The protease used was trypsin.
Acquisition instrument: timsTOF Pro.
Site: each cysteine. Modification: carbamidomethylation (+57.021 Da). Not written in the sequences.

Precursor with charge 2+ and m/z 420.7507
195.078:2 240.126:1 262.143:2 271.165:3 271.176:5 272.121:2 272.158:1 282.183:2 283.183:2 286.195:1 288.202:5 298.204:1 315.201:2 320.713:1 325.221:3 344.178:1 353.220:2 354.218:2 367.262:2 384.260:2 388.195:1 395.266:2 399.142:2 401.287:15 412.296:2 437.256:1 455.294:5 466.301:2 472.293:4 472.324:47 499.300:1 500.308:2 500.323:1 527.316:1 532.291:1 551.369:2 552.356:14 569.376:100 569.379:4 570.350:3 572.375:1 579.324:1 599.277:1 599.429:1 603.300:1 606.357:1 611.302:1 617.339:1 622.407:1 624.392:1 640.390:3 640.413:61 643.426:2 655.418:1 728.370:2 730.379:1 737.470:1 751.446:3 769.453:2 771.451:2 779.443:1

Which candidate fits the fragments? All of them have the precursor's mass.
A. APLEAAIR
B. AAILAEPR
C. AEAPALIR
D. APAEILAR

The peptide is AEAPALIR (C). Count the b and y ions that match: 3 for A, 1 for B, 8 for C and 2 for D.

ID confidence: 0.99
Peak labels:
271.176 y2-NH3
272.121 b3
282.183 internal PAL
288.202 y2
320.713 y6^2
353.220 internal APAL
384.260 y3-NH3
395.266 internal PALI
401.287 y3
455.294 y4-NH3
472.324 y4
569.376 y5
640.413 y6
751.446 y7-H2O
769.453 y7